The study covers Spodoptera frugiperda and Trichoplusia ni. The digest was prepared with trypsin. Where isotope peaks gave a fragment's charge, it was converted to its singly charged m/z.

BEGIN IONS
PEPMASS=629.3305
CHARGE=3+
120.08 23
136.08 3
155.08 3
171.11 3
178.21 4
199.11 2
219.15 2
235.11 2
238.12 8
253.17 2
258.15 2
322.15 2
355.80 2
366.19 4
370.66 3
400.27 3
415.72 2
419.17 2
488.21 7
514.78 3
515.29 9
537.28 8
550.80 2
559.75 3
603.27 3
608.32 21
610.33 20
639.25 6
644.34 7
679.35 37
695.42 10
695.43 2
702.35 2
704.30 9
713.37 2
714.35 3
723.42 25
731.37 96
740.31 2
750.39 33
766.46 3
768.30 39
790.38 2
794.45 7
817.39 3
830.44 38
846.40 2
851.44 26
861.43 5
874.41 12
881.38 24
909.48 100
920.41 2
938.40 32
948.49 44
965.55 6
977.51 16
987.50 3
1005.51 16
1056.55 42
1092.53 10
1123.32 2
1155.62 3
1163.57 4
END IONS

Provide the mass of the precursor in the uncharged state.
Neutral mass = 3 × (m/z − 1.00728) = 1884.970 Da.

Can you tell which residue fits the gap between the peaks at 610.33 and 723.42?
Difference 113.09, in line with leucine or isoleucine (L/I) (residue mass 113.08).

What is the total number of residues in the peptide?
Length: 17 residues.

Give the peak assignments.
909.48	b9
731.37	y6
1056.55	b10
830.44	y7
723.42	b7
120.08	imm. F
610.33	b6
977.51	y8
695.42	a7
1092.53	y9
515.29	y4
644.34	y5
794.45	b8
488.21	internal-SEDR
861.43	b16-H2O++
1163.57	y10
366.19	y6++
400.27	y3
1155.62	b11
171.11	internal-GL
714.35	y6-NH3
155.08	internal-GP
415.72	y7++
258.15	y4++
253.17	b2-NH3
713.37	y6-H2O

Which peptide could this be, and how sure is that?
LREGPGLADFVSEDRPK (prob. 99%)

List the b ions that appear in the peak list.
b6, b7, b8, b9, b10 and b11.

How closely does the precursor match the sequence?
By calculation the m/z is 629.3304, which means an error of +0.2 ppm.

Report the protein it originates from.
Lipoyl synthase, mitochondrial (LOC113507308, A0A7E5WYM7, Trichoplusia ni), residues 33 to 49.